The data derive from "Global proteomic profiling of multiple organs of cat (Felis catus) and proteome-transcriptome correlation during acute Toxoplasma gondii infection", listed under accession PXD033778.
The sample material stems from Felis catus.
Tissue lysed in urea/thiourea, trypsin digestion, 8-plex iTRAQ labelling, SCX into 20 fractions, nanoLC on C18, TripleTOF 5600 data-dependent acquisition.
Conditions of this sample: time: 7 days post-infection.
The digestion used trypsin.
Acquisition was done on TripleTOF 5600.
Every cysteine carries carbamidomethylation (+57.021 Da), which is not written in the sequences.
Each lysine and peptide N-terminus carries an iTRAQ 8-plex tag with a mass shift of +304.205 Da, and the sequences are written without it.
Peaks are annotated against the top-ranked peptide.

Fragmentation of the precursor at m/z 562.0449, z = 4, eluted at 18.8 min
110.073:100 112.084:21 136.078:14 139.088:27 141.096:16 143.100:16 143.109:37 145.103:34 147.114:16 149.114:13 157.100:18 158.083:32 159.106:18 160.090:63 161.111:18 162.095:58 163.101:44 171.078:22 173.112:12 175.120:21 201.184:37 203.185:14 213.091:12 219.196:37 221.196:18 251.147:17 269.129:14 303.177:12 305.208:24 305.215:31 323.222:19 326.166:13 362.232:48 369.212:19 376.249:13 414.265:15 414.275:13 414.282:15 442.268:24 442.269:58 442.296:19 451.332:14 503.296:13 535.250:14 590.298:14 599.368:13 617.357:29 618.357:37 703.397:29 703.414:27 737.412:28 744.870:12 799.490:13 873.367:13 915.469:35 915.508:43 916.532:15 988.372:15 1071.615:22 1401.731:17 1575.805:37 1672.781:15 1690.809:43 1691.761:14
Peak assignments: 175.120 -> y1 +R; 303.177 -> y2 +Q; 503.296 -> y4 +SI; 703.414 -> y6 +IS; 1401.731 -> y12; 744.870 -> y13 2+ +S; 1690.809 -> y15 +DS; 442.269 -> b1 +H; 1672.781 -> y15-H2O; 414.275 -> a1; 110.073 -> immonium H; 305.215 -> intact tag
ID: HLDSSSNERPDISSIQR
Estimated probability: 99%
Next best: none
Modifications: only the fixed ones
Share of listed intensity explained: 23%
Species: Felis catus
Measured neutral mass: 2244.150 Da
Stretches of unproven order: D3-S4, S6-D11, I12-S13, S14-I15